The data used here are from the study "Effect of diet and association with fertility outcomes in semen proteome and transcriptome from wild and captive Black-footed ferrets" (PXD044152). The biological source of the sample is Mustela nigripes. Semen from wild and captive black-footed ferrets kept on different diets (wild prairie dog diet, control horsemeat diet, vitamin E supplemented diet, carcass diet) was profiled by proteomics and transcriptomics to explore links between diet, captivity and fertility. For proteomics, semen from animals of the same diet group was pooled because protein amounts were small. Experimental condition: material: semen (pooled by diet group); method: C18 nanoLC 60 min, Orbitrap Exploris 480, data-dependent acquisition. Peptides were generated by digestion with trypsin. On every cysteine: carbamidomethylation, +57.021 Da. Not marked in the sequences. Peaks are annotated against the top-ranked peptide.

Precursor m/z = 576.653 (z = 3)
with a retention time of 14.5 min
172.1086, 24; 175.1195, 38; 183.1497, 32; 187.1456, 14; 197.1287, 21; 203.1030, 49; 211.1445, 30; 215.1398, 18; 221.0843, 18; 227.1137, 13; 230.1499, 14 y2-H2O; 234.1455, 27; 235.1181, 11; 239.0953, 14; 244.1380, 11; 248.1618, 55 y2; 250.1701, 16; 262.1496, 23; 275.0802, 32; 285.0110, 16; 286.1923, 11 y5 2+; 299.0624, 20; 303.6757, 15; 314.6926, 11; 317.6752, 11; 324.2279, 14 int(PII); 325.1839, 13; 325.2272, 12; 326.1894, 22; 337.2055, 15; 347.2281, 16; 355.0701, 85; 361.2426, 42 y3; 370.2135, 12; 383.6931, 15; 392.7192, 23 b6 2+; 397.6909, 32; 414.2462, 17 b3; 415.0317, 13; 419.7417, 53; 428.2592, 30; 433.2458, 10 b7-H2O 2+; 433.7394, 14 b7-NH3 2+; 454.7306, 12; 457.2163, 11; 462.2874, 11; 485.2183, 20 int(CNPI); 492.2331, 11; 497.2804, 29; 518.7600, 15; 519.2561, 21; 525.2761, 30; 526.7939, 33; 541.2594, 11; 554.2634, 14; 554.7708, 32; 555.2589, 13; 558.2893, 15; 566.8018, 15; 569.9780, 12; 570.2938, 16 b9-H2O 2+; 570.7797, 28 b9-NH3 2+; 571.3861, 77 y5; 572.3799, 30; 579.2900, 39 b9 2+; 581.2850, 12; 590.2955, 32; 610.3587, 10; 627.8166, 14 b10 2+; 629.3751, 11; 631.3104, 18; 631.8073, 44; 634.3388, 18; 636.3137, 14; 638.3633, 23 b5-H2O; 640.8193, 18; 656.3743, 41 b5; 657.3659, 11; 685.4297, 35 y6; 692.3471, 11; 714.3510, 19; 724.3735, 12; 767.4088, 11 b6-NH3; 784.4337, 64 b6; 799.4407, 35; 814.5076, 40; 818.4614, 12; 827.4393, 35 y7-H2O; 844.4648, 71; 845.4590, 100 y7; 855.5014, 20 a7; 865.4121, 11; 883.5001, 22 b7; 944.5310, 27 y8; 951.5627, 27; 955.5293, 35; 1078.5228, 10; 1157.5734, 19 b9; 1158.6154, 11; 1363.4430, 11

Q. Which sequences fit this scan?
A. RKELEQVCNPIITK (confidence 0.99)

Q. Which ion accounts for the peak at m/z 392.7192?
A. The peak at m/z 392.7192 is b6 2+: the first 6 residues (RKELEQ), charge 2+.

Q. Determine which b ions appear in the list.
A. b3, b5, b6, b7, b9 and b10.

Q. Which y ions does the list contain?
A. y2, y3, y5, y6, y7 and y8.

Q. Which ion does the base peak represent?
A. Peak m/z 845.4590 -> y7: the last 7 residues (CNPIITK), charge 1+.